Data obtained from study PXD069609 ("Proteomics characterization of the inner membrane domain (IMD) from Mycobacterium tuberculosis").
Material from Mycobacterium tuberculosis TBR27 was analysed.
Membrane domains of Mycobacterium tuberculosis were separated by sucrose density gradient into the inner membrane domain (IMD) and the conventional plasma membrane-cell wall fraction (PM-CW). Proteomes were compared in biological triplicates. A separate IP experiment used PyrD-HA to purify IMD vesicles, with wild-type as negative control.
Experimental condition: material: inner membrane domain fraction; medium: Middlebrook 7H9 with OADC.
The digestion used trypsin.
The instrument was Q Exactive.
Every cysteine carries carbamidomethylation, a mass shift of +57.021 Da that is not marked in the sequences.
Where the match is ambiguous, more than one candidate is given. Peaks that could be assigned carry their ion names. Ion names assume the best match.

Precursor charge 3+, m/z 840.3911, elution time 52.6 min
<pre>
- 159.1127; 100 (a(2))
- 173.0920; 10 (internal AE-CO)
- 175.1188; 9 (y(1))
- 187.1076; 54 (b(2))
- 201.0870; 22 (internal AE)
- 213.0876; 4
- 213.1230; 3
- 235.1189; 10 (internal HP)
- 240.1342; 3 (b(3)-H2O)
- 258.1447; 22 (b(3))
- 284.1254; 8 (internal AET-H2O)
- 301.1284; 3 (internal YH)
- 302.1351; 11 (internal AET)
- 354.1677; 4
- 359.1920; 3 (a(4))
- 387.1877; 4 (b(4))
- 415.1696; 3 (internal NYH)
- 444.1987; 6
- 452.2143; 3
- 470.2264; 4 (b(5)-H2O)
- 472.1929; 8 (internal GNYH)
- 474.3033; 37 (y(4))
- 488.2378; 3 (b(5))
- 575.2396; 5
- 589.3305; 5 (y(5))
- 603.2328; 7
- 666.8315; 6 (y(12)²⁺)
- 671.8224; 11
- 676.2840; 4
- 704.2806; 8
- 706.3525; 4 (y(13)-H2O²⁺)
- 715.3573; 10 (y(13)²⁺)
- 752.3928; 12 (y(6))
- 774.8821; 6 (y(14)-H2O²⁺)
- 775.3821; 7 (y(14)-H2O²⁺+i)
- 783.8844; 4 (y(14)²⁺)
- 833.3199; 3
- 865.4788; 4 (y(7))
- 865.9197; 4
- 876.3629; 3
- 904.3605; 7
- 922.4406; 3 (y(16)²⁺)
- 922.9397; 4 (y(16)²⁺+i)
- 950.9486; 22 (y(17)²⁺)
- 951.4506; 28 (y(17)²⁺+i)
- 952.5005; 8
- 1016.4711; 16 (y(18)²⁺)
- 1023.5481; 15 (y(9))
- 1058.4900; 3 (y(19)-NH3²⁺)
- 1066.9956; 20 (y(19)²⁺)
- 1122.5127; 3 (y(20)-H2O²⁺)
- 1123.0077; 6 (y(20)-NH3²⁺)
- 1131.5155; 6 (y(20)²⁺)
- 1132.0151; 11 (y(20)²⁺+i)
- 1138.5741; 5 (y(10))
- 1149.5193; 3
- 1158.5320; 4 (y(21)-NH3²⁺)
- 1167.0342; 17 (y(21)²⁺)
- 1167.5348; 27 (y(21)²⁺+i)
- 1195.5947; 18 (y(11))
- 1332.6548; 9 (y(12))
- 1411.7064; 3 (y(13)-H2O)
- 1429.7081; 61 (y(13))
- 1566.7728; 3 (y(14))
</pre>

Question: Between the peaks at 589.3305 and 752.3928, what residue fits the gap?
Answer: Observed difference: 163.0623. Matching residue: tyrosine (Y). Residue mass: 163.0633.

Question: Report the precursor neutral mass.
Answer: Subtract 1.00728 from the m/z and multiply the result by 3: 2518.151 Da.

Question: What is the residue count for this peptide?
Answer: The peptide is 23 residues long.

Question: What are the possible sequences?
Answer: SVAETMGNYHPHGDASIYDSLVR - 99%

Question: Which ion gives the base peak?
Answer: What appears at m/z 159.1127 is a(2), namely the first 2 residues (SV), charge 1+, minus CO.